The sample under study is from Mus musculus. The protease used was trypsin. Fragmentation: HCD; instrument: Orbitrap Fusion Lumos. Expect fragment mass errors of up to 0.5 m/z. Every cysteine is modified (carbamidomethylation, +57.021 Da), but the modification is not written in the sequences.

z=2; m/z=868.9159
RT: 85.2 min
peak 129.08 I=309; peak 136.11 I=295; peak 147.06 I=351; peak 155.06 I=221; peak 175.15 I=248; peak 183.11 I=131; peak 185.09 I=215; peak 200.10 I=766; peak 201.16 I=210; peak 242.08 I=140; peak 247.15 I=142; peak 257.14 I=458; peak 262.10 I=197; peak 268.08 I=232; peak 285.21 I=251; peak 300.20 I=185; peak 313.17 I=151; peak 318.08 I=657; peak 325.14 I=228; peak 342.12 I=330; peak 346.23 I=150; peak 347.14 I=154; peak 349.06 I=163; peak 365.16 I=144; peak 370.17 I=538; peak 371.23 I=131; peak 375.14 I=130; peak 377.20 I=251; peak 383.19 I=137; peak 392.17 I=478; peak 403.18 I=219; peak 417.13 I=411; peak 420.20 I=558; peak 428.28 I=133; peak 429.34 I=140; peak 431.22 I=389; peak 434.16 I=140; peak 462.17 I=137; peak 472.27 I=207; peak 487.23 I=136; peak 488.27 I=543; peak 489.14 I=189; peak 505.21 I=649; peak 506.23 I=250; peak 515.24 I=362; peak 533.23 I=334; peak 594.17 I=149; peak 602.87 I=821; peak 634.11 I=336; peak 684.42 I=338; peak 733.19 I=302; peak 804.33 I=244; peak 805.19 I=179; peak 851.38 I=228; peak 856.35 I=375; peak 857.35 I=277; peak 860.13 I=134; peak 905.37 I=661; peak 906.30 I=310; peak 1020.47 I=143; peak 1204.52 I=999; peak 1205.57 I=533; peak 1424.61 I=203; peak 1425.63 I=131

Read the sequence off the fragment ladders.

The neutral mass calculated from the precursor m/z 868.9159 and charge 2+ is 1735.817 Da.

y ladder as read from the C-terminus, with water plus a proton (19.018) as the base:
y1 175.15: +156.13 = R
y3 377.20: +202.05 = maybe A + M, or D + S, or T + T; order not shown
y4 506.23: +129.03 = E
y5 634.11: +127.88 = K/Q
y6 733.19: +99.08 = V
y7 804.33: +71.14 = A
y8 905.37: +101.04 = T
y9 1020.47: +115.10 = D
y11 1204.52: +184.05 = maybe A + L/I, or P + S; order not shown
y13 1424.61: +220.09 = maybe G + Y; order not shown
Interval from the last y ion to the full peptide (MH+): 312.21 = tentatively R + R

b ions, from the N-terminus, starting at a proton (1.007):
b ion 129.08: +128.07 = maybe K/Q, or A + G; order not shown
b ion 200.10: +71.02 = A
b ion 313.17: +113.07 = L/I
b ion 370.17: +57.00 = G
b ion 533.23: +163.06 = Y

So far the sequence reads {128.07}ALGY{184.05}DTAV(K/Q)E{202.05}R, with masses in place of the unread parts. L = Leu or Ile.

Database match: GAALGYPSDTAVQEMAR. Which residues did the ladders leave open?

GA weighs 128.059, for the gap of 128.07.
PS weighs 184.085, for the gap of 184.05.
MA weighs 202.078, for the gap of 202.05.
Calculated mass 1735.820 Da; observed 1735.817 Da.

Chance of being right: 0.99
Annotated peaks: 129.08: b2, 136.11: immonium Y, 175.15: y1, 200.10: b3, 285.21: a4, 313.17: b4, 370.17: b5, 371.23: b5+i, 377.20: y3, 505.21: a6, 506.23: y4, 515.24: b6-18, 533.23: b6, 602.87: y11^2, 634.11: y5, 684.42: y12^2, 733.19: y6, 804.33: y7, 860.13: p-18^2, 905.37: y8, 906.30: y8+i, 1020.47: y9, 1204.52: y11, 1205.57: y11+i, 1424.61: y13, 1425.63: y13+i